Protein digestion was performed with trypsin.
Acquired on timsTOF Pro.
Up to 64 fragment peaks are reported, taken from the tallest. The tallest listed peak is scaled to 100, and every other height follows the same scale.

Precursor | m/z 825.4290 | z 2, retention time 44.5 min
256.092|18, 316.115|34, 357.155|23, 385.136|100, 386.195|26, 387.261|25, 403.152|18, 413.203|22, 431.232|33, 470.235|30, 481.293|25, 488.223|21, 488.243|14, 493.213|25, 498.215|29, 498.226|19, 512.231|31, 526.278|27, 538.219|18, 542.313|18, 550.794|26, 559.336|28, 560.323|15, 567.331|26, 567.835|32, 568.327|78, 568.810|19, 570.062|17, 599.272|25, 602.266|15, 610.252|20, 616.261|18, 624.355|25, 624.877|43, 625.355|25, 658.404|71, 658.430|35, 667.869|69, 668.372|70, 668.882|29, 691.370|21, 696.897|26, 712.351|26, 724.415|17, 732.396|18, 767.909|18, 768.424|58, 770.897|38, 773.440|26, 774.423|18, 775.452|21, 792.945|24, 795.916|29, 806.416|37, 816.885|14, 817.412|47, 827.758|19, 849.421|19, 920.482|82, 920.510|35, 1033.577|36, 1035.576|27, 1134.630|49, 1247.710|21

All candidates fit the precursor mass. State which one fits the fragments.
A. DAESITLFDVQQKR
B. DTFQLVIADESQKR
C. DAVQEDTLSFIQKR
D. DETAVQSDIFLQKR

It is A, DAESITLFDVQQKR.

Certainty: secure
Ions assigned: {"316.115": "b3", "385.136": "b4-H2O", "403.152": "b4", "498.215": "b5-H2O", "542.313": "y4-NH3", "559.336": "y4", "599.272": "b6-H2O", "624.355": "y10^2", "658.404": "y5", "667.869": "y11^2", "668.372": "y11^2 13C", "712.351": "b7-H2O", "732.396": "y12^2", "767.909": "y13^2", "773.440": "y6", "920.482": "y7", "1033.577": "y8", "1134.630": "y9", "1247.710": "y10"}